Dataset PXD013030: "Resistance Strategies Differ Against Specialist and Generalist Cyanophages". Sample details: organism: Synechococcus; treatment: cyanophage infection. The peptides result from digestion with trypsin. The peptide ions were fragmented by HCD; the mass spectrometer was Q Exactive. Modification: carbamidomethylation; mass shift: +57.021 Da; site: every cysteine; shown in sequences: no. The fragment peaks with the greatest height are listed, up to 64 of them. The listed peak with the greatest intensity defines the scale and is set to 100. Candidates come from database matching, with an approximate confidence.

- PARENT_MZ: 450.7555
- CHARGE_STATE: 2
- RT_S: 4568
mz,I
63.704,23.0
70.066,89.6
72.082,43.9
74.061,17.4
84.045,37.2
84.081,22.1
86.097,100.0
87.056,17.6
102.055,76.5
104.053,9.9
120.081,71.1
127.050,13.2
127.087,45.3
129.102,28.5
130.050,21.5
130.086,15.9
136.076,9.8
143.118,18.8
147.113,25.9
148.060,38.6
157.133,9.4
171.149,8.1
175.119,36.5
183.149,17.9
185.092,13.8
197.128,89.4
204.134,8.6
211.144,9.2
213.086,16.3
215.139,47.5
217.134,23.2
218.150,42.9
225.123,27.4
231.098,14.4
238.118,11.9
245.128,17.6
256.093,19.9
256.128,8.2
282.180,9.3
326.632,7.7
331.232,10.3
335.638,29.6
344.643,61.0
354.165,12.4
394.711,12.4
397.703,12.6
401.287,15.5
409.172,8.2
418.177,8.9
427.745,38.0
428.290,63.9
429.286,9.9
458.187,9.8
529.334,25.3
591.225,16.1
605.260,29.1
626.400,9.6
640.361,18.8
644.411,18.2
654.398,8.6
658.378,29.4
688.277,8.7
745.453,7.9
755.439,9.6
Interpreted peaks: {"y1 +K": 147.113, "y2 +A": 218.150, "y3 +I": 331.232, "y4 +P": 428.290, "y5 +T": 529.334, "y6 +E": 658.378, "y1-H2O": 129.102, "y1-NH3": 130.086, "y6-H2O": 640.361, "b2-H2O": 225.123, "b3-H2O": 354.165, "a1": 102.055, "a2": 215.139, "internal PIA": 282.180, "Imm-P": 70.066, "Imm-T": 74.061, "Imm-E-H2O": 84.045, "Imm-K-NH3": 84.081, "Imm-L/I": 86.097}
Best hit: ELETPIAK, 99%
Molecular formula: C40H69N9O14 | Precursor mass error: +0.1 ppm | Cleavages seen: 6 of 7 | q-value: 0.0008 | Measured neutral mass: 899.496 Da